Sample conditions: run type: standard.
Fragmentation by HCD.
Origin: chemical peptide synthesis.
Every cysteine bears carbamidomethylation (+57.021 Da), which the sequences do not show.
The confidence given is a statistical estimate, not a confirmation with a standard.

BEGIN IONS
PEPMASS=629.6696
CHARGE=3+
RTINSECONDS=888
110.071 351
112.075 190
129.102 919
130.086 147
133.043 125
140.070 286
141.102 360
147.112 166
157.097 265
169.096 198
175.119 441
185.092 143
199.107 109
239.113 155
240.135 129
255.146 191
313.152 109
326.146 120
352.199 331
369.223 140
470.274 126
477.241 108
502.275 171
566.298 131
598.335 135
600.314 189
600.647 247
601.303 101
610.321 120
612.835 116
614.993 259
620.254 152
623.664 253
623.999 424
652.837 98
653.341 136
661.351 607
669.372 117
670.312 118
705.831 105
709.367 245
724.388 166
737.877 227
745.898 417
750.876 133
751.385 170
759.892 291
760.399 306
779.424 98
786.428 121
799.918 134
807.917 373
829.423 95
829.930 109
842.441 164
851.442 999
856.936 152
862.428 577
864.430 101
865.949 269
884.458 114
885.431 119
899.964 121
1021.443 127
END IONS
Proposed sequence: APSGPRPPSRSQAQTPPR [firm]
PTMs: none
Theoretical neutral mass: 1885.9871 Da
Explained intensity: 56%
Cleavages seen: 11 of 17
Precursor neutral mass: 1885.987 Da
Order not fixed by the main ion series: A1-P2, S3-G4, P5-R6, S9-R10, S11-Q12
Explained peaks: 141.10: a2, 157.10: int PS-CO, 169.10: b2, 175.12: y1, 185.09: int PS, 199.11: int TP, 255.15: y2-NH3, 313.15: b4, 352.20: y3-NH3, 369.22: y3, 470.27: y4, 502.28: b10 2+, 566.30: b6, 598.34: y5, 601.30: b12-NH3 2+, 612.84: y11 2+, 623.66: parent-H2O 3+, 624.00: parent-NH3 3+, 652.84: y12-NH3 2+, 653.34: int PPSRSQ, 661.35: y12 2+, 669.37: y6, 709.37: b14 2+, 750.88: b15-H2O 2+, 751.39: b15-NH3 2+, 759.89: b15 2+, 760.40: b8, 779.42: y7-H2O, 799.92: b16-NH3 2+, 807.92: y15-NH3 2+, 829.42: b9-H2O, 851.44: y16-NH3 2+, 856.94: b17 2+, 884.46: y8, 899.96: y17-NH3 2+